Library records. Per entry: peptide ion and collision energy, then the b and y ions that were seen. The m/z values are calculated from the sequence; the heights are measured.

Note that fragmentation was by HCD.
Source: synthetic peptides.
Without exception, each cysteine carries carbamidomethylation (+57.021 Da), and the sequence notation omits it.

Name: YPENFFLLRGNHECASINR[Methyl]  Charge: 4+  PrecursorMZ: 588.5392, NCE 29
1. (189.135, 2) [y1]
2. (261.123, 11) [b2]
3. (303.178, 5) [y2]
4. (390.166, 2) [b3]
5. (416.262, 4) [y3]
6. (432.206, 3) [y7(2+)]
7. (480.909, 2) [y12(3+)]
8. (496.918, 3) [b12(3+)]
9. (500.735, 2) [y8(2+)]
10. (503.294, 19) [y4]
11. (518.604, 5) [y13(3+)]
12. (539.932, 2) [b13(3+)]
13. (567.627, 8) [y14(3+)]
14. (574.331, 19) [y5]
15. (586.267, 2) [y10(2+)]
16. (593.275, 5) [b14(3+)]
17. (616.649, 9) [y15(3+)]
18. (654.664, 37) [y16(3+)]
19. (664.318, 6) [y11(2+)]
20. (697.678, 55) [y17(3+)]
21. (720.860, 7) [y12(2+)]
22. (730.029, 100) [y18(3+)]
23. (734.361, 28) [y6]
24. (744.873, 7) [b12(2+)]
25. (777.402, 13) [y13(2+)]
26. (850.936, 19) [y14(2+)]
27. (863.404, 7) [y7]
28. (981.492, 14) [y16(2+)]
29. (1046.013, 6) [y17(2+)]

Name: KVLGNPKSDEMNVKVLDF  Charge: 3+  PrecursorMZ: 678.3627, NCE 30
1. (166.086, 100) [y1]
2. (228.171, 52) [b2]
3. (281.113, 93) [y2]
4. (341.255, 37) [b3]
5. (360.718, 15) [y6(2+)]
6. (394.197, 15) [y3]
7. (398.276, 4) [b4]
8. (412.753, 7) [b8(2+)]
9. (470.267, 22) [b9(2+)]
10. (493.266, 11) [y4]
11. (512.319, 22) [b5]
12. (534.788, 15) [b10(2+)]
13. (600.308, 15) [b11(2+)]
14. (609.372, 11) [b6]
15. (621.361, 52) [y5]
16. (648.811, 22) [y11(2+)]
17. (657.330, 41) [b12(2+)]
18. (706.864, 96) [b13(2+)]
19. (720.429, 19) [y6]
20. (737.467, 15) [b7]
21. (761.385, 33) [y13(2+)]
22. (770.911, 33) [b14(2+)]
23. (818.406, 7) [y14(2+)]
24. (820.445, 41) [b15(2+)]
25. (834.472, 22) [y7]
26. (846.917, 26) [y15(2+)]
27. (876.987, 22) [b16(2+)]
28. (903.459, 89) [y16(2+)]
29. (934.501, 19) [b17(2+)]
30. (939.526, 4) [b9]
31. (952.993, 33) [y17(2+)]
32. (965.512, 11) [y8]
33. (1068.568, 4) [b10]
34. (1094.555, 7) [y9]
35. (1296.614, 15) [y11]
36. (1313.652, 4) [b12]
37. (1412.720, 11) [b13]

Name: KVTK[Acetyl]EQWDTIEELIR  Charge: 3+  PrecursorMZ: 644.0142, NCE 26
1. (175.119, 9) [y1]
2. (228.171, 4) [b2]
3. (288.203, 9) [y2]
4. (314.687, 2) [b5(2+)]
5. (329.218, 4) [b3]
6. (378.716, 3) [b6(2+)]
7. (386.732, 6) [y6(2+)]
8. (401.287, 10) [y3]
9. (437.256, 2) [y7(2+)]
10. (471.756, 8) [b7(2+)]
11. (499.324, 10) [b4]
12. (529.269, 9) [b8(2+)]
13. (530.330, 27) [y4]
14. (579.793, 28) [b9(2+)]
15. (587.809, 2) [y9(2+)]
16. (628.366, 12) [b5]
17. (636.335, 2) [b10(2+)]
18. (659.372, 100) [y5]
19. (700.856, 3) [b11(2+)]
20. (756.425, 36) [b6]
21. (765.378, 2) [b12(2+)]
22. (772.456, 31) [y6]
23. (873.504, 34) [y7]
24. (942.504, 10) [b7]
25. (988.531, 28) [y8]
26. (1057.531, 12) [b8]
27. (1158.579, 17) [b9]
28. (1174.610, 7) [y9]
29. (1271.663, 2) [b10]